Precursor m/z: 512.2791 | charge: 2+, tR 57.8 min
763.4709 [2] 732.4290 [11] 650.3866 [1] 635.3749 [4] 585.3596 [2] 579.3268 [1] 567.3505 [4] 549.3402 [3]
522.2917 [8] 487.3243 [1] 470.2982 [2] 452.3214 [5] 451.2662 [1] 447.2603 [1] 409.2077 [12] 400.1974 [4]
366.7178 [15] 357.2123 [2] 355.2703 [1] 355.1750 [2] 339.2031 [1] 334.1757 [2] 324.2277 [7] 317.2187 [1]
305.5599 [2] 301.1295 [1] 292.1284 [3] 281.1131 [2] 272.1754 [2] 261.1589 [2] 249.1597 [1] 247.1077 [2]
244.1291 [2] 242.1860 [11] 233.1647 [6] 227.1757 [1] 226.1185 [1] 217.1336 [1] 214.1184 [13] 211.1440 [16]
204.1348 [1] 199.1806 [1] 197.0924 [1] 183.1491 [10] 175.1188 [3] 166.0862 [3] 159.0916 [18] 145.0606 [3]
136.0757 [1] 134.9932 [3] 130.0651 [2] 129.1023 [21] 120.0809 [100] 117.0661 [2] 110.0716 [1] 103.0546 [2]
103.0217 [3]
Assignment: SGFPLLKDF 0.99
PTMs: none | Chemical formula: C50H74N10O13 | Theoretical neutral mass: 1022.5437 Da | Matched intensity: 66% | Bonds covered: 7 of 8 | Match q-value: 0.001 | Protein match: Collagen alpha-3(VI) chain (Col6a3, E9PWQ3) | Residues: 1039-1047 | Peptide ends: one end was not made by the enzyme
Peak identities:
117.07: a2
120.08: imm F
145.06: b2
166.09: y1
183.15: int PL-CO
199.18: int LL-CO
211.14: int PL
227.18: int LL
242.19: int LK
244.13: int KD
281.11: y2
292.13: b3
324.23: int PLL
355.27: int LLK
357.21: int LKD
366.72: y6^2+
409.21: y3
452.32: int PLLK
470.30: int LLKD
522.29: y4
567.35: int PLLKD
635.37: y5
732.43: y6

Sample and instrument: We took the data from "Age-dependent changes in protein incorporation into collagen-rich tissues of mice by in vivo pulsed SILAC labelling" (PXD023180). Species of origin: Mus musculus. Conditions of this sample: treatment: pulsed SILAC heavy lysine diet. Digested with trypsin. MS2 fragmentation method: HCD.